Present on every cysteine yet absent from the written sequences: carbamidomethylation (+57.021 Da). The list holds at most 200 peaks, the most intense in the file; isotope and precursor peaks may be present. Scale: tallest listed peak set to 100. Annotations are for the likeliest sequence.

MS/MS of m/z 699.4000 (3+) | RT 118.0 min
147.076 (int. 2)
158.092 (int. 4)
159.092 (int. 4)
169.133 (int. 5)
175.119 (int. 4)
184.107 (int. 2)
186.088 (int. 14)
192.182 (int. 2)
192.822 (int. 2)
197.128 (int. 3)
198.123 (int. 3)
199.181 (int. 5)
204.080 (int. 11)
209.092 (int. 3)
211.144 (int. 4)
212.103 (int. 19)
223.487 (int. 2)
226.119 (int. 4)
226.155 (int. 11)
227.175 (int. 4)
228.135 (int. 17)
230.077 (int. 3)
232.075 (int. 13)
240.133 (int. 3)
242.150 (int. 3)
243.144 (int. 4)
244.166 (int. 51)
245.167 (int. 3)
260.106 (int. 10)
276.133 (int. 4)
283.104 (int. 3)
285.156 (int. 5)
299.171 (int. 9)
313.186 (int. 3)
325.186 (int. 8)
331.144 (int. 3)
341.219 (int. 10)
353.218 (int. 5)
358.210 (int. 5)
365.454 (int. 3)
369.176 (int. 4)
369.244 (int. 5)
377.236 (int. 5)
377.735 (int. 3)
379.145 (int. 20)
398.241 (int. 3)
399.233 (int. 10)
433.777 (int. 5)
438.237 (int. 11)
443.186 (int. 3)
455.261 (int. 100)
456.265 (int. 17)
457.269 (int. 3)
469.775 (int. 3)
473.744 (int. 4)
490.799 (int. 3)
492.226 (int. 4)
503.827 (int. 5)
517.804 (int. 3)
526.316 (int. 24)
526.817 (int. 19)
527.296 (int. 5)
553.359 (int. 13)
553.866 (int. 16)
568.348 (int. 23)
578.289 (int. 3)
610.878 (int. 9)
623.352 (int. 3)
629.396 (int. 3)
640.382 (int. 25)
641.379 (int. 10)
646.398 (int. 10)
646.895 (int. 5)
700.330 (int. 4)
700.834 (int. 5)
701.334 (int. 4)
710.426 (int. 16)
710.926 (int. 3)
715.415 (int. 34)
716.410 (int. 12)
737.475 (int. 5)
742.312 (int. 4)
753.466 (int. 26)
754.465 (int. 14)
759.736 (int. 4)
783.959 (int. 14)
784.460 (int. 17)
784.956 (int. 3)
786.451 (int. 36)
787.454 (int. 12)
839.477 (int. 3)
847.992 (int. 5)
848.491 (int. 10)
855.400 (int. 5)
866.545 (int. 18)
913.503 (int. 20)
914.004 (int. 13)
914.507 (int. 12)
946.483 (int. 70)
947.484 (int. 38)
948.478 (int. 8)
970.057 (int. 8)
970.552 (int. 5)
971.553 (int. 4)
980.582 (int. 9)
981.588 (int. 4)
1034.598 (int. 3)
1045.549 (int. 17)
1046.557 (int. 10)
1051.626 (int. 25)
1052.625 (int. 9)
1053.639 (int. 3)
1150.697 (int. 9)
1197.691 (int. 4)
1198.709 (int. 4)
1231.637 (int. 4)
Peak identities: y2 = 244.166, y3 = 358.210, y4 = 455.261, y4(2+) = 228.135, y5 = 568.348, y6 = 715.415, y7 = 786.451, y8 = 946.483, y8(2+) = 473.744, y9 = 1045.549, b2 = 243.144, b4 = 399.233, b5 = 527.296, b6 = 640.382, b7 = 753.466, b7(2+) = 377.236, b8 = 866.545, b8(2+) = 433.777, b9 = 980.582, b9(2+) = 490.799, b10 = 1051.626, b10(2+) = 526.316, b11 = 1150.697, y2-H2O = 226.155, y4-NH3 = 438.237, b2-NH3 = 226.119, b6-NH3 = 623.352, b10-NH3 = 1034.598, b10-NH3(2+) = 517.804, int NA-CO = 158.092, int PN-CO = 184.107, int NA = 186.088, int LL-CO = 199.181, int CA-CO = 204.080, int LP = 211.144, int PN = 212.103, int LL = 227.175, int CA = 232.075, int QL = 242.150, int VC = 260.106, int GVQ = 285.156, int LNA = 299.171, int LPN = 325.186, int AVC = 331.144, int VQL = 341.219, int CAF = 379.145, int GVQL = 398.241, int CAFL = 492.226, y2+i = 245.167, b7(2+)+i = 377.735, y4+i = 456.265, y4+2i = 457.269, b10(2+)+i = 526.817, b7+i = 754.465, y7+i = 787.454, y8+i = 947.484, b9+i = 981.588, y9+i = 1046.557, b10+i = 1052.625
Candidates: {"NKGVQLLLNAVCAFLPNPK": "probable"}
Mods: only the fixed ones
Elemental formula: C95H158N26O25S
Calculated monoisotopic mass: 2095.1612 Da
Precursor mass error: +8.1 ppm
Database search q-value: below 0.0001
Species: Myxococcus xanthus
Order not fixed by the main ion series: N1-K2, G3-V4, P18-K19

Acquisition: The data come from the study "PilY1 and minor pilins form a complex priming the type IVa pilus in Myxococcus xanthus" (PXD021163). The sample comes from Myxococcus xanthus DK 1622. The sample: strain: DK1622 derivative. Protease used: trypsin. Acquisition instrument: Q Exactive.